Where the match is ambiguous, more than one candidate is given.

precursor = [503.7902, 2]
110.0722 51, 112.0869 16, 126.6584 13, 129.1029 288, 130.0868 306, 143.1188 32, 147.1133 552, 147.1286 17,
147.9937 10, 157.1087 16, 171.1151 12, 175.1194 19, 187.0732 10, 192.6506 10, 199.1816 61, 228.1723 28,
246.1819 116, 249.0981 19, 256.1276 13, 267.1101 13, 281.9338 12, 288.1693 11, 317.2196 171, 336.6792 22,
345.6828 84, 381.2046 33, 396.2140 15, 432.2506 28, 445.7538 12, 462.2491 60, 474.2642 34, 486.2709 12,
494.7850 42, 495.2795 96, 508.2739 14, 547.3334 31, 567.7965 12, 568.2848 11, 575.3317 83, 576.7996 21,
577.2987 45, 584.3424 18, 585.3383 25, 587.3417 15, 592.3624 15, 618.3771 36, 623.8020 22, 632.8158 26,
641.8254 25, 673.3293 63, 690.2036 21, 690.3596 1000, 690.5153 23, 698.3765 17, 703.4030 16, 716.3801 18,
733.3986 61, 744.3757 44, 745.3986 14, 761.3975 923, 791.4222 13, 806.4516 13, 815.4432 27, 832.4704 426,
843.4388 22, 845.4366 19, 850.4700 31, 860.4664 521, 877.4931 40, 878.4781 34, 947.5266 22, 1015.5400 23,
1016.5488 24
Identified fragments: 112.09 (imm(R-NH3)); 129.10 (y1-H2O); 130.09 (y1-NH3); 143.12 (int(AV-CO)); 147.11 (y1); 171.12 (int(AV)); 187.07 (int(DA)); 228.17 (y2-H2O); 246.18 (y2); 288.17 (b5(2+)); 317.22 (y3); 336.68 (b6-H2O(2+)); 345.68 (b6(2+)); 381.20 (b7(2+)); 432.25 (y4); 462.25 (b4); 494.79 (precursor-H2O(2+)); 495.28 (precursor-NH3(2+)); 547.33 (a5); 575.33 (b5); 673.33 (b6-NH3); 690.36 (b6); 703.40 (y7); 733.40 (a7); 744.38 (b7-NH3); 761.40 (b7); 832.47 (a8); 843.44 (b8-NH3); 850.47 (y8); 860.47 (b8)
Best hit: RFGTIDAVK (confident, 99%)
PTMs: none | Formula: C45H75N13O13 | Theoretical neutral mass: 1005.5607 Da | Intensity explained: 85% | From protein: Alcohol dehydrogenase, iron-containing (DVU_2201, Q729Z6) | Position in protein: 43-51

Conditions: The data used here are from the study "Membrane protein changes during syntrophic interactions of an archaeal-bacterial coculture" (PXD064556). The study's record names Nitratidesulfovibrio vulgaris str. Hildenborough and Methanococcus maripaludis S2. The study examines how membrane proteins change when the methanogenic archaeon Methanococcus maripaludis grows in syntrophic coculture with the bacterium Desulfovibrio vulgaris. Monocultures of each partner and cocultures were grown anaerobically in CCMA medium to stationary phase, in 5 biological replicates each, and analysed by label-free proteomics. Enzyme: trypsin. Recorded with HCD fragmentation (instrument: Orbitrap Exploris 480).